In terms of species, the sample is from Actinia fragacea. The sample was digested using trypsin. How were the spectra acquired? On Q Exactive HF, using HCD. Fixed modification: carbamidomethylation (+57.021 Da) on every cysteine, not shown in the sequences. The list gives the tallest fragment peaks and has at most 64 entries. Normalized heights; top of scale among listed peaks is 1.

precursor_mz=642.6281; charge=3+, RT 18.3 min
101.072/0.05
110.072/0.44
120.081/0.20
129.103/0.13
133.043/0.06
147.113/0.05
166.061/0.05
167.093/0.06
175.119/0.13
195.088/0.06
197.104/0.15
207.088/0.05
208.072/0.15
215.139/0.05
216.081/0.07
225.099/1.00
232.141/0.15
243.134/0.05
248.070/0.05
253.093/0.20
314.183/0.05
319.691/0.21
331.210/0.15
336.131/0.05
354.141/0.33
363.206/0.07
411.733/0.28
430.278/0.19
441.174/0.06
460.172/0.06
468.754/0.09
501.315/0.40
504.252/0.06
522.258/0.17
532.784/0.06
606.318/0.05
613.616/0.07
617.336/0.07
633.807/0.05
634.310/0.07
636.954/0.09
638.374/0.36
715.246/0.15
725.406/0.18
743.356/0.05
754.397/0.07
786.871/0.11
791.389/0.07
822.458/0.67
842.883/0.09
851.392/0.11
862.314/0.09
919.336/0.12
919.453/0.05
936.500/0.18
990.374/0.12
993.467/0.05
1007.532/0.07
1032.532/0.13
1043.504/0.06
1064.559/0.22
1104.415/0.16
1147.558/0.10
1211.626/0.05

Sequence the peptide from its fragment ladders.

The neutral mass of the precursor (m/z 642.6281, 3+) is 1924.862 Da.

From the C-terminus, the y series, with water plus one proton (19.018) as its origin:
y1 175.119: +156.101 = R
y2 232.141: +57.022 = G
y3 331.210: +99.069 = V
y4 430.278: +99.068 = V
y5 501.315: +71.037 = A
y6 638.374: +137.059 = H
y7 725.406: +87.032 = S
y8 822.458: +97.052 = P
y9 936.500: +114.042 = N
y10 1007.532: +71.032 = A
y11 1064.559: +57.027 = G
y12 1211.626: +147.067 = F
Remainder from the last y ion to MH+: 714.24 = a stretch that the mass alone does not identify

b series, read from the N-terminus, starting from a proton (1.007):
b2 225.099: +224.092 = a gap, perhaps H + S
b3 354.141: +129.042 = E
b4 441.174: +87.033 = S
b6 715.246: +274.072 = a gap, perhaps C(+57.02) + N
b7 862.314: +147.068 = F
b8 919.336: +57.022 = G
b9 990.374: +71.038 = A
b10 1104.415: +114.041 = N

Combined: (224.092 Da)ES(274.072 Da)FGANPSHAVVGR. These steps give only the mass of each gap.

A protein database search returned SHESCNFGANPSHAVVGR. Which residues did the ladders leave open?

- SH: calculated 224.091, observed 224.092
- C[+57.0215]N: calculated 274.074, observed 274.072
Its calculated mass is 1924.860 Da, and the precursor gives 1924.862.

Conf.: 99%
Annotated peaks: 110.07 is Imm-H; 120.08 is Imm-F; 133.04 is Imm-C(cam); 175.12 is y1+; 197.10 is a2+; 207.09 is b2-H2O+; 225.10 is b2+; 232.14 is y2+; 248.07 is internal SC; 314.18 is y3-NH3+; 319.69 is y6++; 331.21 is y3+; 336.13 is b3-H2O+; 354.14 is b3+; 363.21 is y7++; 411.73 is y8++; 430.28 is y4+; 441.17 is b4+; 460.17 is b8++; 468.75 is y9++; 501.32 is y5+; 532.78 is y11++; 606.32 is y12++; 613.62 is y17+++; 636.95 is precursor-NH3+++; 638.37 is y6+; 715.25 is b6+; 725.41 is y7+; 743.36 is y14++; 786.87 is y15++; 822.46 is y8+; 842.88 is y16-NH3++; 851.39 is y16++; 862.31 is b7+; 919.34 is b8+; 936.50 is y9+; 990.37 is b9+; 1007.53 is y10+; 1064.56 is y11+; 1104.42 is b10+; 1211.63 is y12+